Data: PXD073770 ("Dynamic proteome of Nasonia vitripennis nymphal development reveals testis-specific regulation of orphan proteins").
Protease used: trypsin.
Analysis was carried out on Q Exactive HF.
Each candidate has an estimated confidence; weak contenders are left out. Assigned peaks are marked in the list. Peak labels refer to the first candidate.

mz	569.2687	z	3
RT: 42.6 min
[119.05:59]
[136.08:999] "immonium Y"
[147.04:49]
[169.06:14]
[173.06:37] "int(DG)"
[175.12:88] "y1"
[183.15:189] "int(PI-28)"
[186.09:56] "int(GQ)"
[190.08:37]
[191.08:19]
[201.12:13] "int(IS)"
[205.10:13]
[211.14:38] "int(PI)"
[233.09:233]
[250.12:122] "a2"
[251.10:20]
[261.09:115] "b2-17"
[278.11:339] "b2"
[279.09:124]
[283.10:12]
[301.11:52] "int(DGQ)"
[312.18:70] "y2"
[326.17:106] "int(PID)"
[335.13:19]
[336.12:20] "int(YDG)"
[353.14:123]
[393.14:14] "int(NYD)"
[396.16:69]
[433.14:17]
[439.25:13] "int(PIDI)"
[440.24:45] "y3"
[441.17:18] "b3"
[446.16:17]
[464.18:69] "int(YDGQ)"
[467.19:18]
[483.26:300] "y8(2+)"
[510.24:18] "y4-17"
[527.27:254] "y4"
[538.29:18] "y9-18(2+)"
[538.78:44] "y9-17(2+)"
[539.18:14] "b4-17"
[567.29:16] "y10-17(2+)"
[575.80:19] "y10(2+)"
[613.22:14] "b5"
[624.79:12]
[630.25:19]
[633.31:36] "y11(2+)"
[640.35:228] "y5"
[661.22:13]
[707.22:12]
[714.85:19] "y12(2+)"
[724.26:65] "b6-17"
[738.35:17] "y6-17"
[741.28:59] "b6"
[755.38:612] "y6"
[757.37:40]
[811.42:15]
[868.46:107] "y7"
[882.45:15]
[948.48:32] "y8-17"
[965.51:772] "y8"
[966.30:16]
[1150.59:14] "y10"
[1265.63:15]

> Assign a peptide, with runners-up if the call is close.
YNYDGQPIDISQHR (99%)

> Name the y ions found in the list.
y1, y2, y3, y4, y5, y6, y7, y8, y10, y11 and y12.

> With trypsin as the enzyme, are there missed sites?
Missed sites: 0.

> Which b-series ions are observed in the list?
b2, b3, b5 and b6.